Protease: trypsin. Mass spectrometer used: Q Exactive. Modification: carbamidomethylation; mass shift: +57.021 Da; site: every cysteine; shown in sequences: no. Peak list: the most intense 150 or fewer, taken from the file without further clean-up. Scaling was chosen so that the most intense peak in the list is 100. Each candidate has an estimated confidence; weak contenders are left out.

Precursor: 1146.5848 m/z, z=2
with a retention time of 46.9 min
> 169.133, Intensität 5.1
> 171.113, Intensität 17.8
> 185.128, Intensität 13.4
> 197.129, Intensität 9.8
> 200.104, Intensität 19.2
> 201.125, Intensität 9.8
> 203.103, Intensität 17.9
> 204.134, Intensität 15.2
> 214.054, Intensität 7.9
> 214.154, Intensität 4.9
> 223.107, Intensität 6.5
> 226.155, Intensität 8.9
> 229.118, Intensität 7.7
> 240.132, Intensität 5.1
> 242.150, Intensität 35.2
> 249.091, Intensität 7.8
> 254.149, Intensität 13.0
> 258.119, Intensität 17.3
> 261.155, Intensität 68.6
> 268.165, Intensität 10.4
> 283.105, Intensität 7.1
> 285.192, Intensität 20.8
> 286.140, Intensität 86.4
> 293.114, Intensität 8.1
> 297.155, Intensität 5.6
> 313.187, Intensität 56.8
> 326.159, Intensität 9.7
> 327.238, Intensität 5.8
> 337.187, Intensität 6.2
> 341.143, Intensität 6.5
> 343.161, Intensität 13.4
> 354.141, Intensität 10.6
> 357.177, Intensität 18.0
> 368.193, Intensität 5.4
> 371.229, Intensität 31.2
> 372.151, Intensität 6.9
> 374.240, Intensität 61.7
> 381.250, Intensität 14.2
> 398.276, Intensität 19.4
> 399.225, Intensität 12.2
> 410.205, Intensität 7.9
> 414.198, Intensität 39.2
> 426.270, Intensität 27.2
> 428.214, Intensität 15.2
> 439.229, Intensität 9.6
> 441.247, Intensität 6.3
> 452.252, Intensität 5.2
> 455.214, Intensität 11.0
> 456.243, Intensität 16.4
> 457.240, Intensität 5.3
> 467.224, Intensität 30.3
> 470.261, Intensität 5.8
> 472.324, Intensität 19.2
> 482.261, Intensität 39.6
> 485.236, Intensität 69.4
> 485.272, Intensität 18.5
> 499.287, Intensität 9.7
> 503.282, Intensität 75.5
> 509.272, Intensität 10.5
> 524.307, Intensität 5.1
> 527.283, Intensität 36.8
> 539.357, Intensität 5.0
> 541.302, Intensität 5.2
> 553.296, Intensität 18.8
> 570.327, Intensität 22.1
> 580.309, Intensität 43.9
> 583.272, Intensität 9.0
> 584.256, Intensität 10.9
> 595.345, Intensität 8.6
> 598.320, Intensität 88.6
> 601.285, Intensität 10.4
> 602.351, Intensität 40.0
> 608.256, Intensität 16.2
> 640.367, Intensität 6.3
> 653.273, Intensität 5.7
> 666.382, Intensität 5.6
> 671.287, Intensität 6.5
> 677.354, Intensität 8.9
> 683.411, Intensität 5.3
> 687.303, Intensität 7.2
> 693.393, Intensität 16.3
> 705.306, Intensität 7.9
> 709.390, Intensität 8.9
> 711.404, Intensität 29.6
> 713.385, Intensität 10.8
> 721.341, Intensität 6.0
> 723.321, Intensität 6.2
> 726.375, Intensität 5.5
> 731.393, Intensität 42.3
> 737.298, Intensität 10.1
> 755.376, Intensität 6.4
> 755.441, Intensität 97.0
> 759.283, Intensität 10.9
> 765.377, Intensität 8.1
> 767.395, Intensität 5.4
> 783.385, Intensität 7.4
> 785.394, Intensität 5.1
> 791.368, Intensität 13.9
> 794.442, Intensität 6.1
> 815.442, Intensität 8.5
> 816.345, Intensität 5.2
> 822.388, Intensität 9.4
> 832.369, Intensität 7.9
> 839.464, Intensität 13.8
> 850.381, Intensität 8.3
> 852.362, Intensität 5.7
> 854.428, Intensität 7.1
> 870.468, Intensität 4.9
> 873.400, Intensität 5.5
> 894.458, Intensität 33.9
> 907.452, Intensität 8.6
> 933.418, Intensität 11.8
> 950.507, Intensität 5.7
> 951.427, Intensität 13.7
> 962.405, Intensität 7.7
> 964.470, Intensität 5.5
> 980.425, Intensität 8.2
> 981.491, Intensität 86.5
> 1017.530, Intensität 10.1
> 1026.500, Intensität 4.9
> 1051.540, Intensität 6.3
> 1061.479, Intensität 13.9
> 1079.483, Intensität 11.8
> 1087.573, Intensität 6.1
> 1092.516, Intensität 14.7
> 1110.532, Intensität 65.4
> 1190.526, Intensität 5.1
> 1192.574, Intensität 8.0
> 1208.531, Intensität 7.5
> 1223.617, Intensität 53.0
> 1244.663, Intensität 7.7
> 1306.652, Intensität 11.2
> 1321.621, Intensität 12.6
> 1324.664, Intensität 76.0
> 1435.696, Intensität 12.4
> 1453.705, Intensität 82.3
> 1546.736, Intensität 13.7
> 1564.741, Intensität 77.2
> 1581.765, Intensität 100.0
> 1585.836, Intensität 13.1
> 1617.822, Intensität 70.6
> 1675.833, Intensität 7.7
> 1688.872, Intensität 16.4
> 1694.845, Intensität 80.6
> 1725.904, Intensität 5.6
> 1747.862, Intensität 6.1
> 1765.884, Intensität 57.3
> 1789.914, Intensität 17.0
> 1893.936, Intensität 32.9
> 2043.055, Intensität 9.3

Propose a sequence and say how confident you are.
LGDIGAAIQETLESYEVEIGGK - very strong

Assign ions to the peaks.
1581.77 -> y14; 598.32 -> b7; 981.49 -> y9; 286.14 -> b3; 1453.71 -> y13; 1694.85 -> y15; 1564.74 -> y14-NH3; 1324.66 -> y12; 503.28 -> y5; 261.16 -> y3; 1110.53 -> y10; 374.24 -> y4; 1765.88 -> y16; 313.19 -> internal AIQ; 1223.62 -> y11; 580.31 -> b7-H2O; 731.39 -> y7; 602.35 -> y6; 527.28 -> b6; 242.15 -> internal IQ; 894.46 -> y8; 1893.94 -> y18; 371.23 -> a4; 711.40 -> b8; 570.33 -> a7; 200.10 -> internal GAA; 485.27 -> y5-H2O; 357.18 -> internal DIGA; 171.11 -> b2; 456.24 -> b5; 693.39 -> b8-H2O; 204.13 -> y2; 1092.52 -> y10-H2O; 839.46 -> b9; 185.13 -> internal AI; 343.16 -> internal GDIG; 1435.70 -> y13-H2O; 399.23 -> b4; 1306.65 -> y12-H2O; 713.39 -> y7-H2O; 509.27 -> b6-H2O; 201.13 -> internal DI-CO; 499.29 -> a6; 293.11 -> internal YE; 229.12 -> internal DI; 1051.54 -> b11-H2O; 1747.86 -> y16-H2O; 964.47 -> y9-NH3; 683.41 -> a8; 214.15 -> internal IQ-CO
Likely also present: TM(ox)PGVTAPFENIFDPADLLAR, charge 2, m/z 1146.07; its peaks: 249.09 -> b2; 472.32 -> y4; 755.44 -> y7; 870.47 -> y8; 1017.53 -> y9; 1244.66 -> y11; 1617.82 -> y14; 1688.87 -> y15; 1789.91 -> y16; 2043.06 -> y19